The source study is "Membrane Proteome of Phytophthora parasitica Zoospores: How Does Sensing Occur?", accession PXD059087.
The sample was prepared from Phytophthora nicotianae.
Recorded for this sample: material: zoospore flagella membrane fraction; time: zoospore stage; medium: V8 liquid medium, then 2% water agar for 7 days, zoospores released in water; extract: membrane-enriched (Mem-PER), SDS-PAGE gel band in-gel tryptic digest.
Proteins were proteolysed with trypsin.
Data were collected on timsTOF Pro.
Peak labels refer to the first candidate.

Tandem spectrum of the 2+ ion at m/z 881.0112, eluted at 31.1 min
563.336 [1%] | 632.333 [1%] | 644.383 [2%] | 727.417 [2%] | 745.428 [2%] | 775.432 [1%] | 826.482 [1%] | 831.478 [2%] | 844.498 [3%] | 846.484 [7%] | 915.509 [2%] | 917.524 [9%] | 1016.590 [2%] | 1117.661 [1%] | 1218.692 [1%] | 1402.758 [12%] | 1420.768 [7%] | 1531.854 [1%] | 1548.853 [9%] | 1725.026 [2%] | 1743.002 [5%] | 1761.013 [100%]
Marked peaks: y4 at 563.336 | b5 at 644.383 | b6-H2O at 727.417 | b6 at 745.428 | b7-H2O at 826.482 | y14++ at 831.478 | b7 at 844.498 | y7 at 846.484 | y8 at 917.524 | y9 at 1016.590 | y11 at 1218.692 | y12-H2O at 1402.758 | y12 at 1420.768 | y13-NH3 at 1531.854 | y13 at 1548.853 | prec at 1761.013
Ranking:
1. VLKW(+15.99)TTVAPSVLFQR (prob. 0.90)
Mass error: +5.3 ppm; Matched intensity: 93%; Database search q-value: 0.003; Observed mass: 1760.008 Da; Residues whose order the peaks leave open: P9-V11, L12-R15